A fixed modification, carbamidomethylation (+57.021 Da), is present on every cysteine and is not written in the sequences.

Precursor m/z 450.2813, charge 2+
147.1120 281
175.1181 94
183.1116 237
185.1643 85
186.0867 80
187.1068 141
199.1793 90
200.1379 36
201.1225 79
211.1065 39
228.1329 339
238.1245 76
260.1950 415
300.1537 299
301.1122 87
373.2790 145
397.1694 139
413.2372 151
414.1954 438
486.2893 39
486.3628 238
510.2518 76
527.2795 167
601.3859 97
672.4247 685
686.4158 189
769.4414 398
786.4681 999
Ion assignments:
| m/z | ion |
|---|---|
| 147.1120 | y1+ |
| 260.1950 | y2+ |
| 373.2790 | y3+ |
| 486.3628 | y4+ |
| 601.3859 | y5+ |
| 672.4247 | y6+ |
| 786.4681 | y7+ |
| 228.1329 | b2+ |
| 414.1954 | b4+ |
| 527.2795 | b5+ |
| 769.4414 | y7-NH3+ |
| 211.1065 | b2-NH3+ |
| 397.1694 | b4-NH3+ |
| 510.2518 | b5-NH3+ |
| 200.1379 | a2+ |
| 186.0867 | internal-NA |
| 300.1537 | internal-ADL |
| 301.1122 | internal-NAD |
| 413.2372 | internal-ADLI |
What it could be: {"INADLIIK": "very high"}
Mods: none
Precursor mass error: -0.8 ppm
Intensity explained: 83%
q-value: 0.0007
Precursor neutral mass: 898.548 Da
Residues whose order the peaks leave open: none

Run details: Dental calculus demineralised and proteins extracted by SP3 modified for calculus, trypsin digestion; nanoLC on C18 HSS T3 column, Q Exactive or Q Exactive HF, data-dependent top-12 HCD. The digesting enzyme was trypsin.